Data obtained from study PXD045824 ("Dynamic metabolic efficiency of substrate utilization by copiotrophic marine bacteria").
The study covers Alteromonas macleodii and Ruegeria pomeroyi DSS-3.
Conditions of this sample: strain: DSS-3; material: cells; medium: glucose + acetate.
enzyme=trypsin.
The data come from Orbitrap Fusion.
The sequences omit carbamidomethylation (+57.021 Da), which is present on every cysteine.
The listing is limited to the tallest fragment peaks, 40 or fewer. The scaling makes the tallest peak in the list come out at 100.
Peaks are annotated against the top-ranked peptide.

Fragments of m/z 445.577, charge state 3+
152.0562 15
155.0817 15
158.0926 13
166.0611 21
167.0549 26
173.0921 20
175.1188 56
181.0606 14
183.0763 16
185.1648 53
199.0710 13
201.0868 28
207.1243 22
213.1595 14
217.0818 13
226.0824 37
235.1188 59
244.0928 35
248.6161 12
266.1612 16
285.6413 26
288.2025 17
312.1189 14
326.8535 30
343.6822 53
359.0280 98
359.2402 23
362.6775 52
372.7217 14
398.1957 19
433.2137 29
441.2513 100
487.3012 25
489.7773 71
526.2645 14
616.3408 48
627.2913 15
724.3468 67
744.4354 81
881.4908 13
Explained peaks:
y1-NH3	158.0926
y1	175.1188
internal PH-CO	207.1243
b2-H2O	226.0824
internal PH	235.1188
b2	244.0928
internal HK	266.1612
y2	288.2025
y8^3	326.8535
y3	359.2402
y6^2	372.7217
y7^2	441.2513
y4	487.3012
y8^2	489.7773
y5	616.3408
y6	744.4354
y7	881.4908
Proposed sequence: ENLPHKEQAIR
Confidence: 99%
Competing matches: none found
PTMs: none; Formula: C57H95N19O18; Intensity explained: 50%; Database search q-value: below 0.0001; Order not shown by the fragments: E1-N2